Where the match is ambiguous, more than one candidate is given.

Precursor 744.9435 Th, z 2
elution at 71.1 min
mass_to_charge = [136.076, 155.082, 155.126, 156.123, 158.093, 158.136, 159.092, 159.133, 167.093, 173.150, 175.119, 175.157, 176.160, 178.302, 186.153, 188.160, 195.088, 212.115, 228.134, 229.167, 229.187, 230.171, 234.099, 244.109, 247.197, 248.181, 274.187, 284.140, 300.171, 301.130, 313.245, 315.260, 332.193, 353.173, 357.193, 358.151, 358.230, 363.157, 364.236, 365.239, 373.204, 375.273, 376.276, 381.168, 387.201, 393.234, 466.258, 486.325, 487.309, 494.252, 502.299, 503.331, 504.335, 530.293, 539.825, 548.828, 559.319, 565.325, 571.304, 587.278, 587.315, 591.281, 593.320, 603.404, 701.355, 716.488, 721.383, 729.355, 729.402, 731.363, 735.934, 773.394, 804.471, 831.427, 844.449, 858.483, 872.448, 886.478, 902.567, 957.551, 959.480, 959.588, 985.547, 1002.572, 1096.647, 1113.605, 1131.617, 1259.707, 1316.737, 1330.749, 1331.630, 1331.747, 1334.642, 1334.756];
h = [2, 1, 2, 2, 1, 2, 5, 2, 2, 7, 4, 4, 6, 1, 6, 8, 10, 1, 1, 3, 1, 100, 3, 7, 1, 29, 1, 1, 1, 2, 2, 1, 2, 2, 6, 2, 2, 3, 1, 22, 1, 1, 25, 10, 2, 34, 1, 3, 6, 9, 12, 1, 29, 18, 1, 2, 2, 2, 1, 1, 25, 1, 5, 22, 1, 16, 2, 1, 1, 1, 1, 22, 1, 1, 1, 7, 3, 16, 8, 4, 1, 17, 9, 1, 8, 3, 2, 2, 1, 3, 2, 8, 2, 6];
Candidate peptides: {"(+229.16)-YHGWLVQK(+229.16)": "secure, 99%"}
Chemical formula: C66[13C]8H111N15[15N]2O15; Mass error: +4.7 ppm; Matched intensity: 74%; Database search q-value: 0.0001; From protein: Glycolipid transfer protein (Gltp, Q9JL62); Protein positions: 139-146; Observed mass: 1487.872 Da; Residues the ladder does not order: none
Peak assignments: 376.276 y1+ | 504.335 y2+ | 603.404 y3+ | 716.488 y4+ | 902.567 y5+ | 959.588 y6+ | 1096.647 y7+ | 548.828 y7++ | 393.234 b1+ | 530.293 b2+ | 587.315 b3+ | 773.394 b4+ | 387.201 b4++ | 886.478 b5+ | 985.547 b6+ | 1113.605 b7+ | 486.325 y2-H2O+ | 487.309 y2-NH3+ | 365.239 a1+ | 502.299 a2+ | 559.319 a3+ | 858.483 a5+ | 957.551 a6+ | 735.934 prec-H2O++ | 167.093 int(HG-CO) | 195.088 int(HG) | 228.134 int(VQ) | 244.109 int(GW) | 300.171 int(WL) | 357.193 int(GWL) | 381.168 int(HGW) | 494.252 int(HGWL) | 136.076 immonium Y | 159.092 immonium W | 230.171 whole tag

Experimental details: Species of origin: Mus musculus. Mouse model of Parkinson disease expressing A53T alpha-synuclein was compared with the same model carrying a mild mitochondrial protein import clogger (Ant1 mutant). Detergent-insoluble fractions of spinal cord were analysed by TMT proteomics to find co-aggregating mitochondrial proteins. The enzyme used for digestion was trypsin. MS instrument: Orbitrap Fusion Lumos.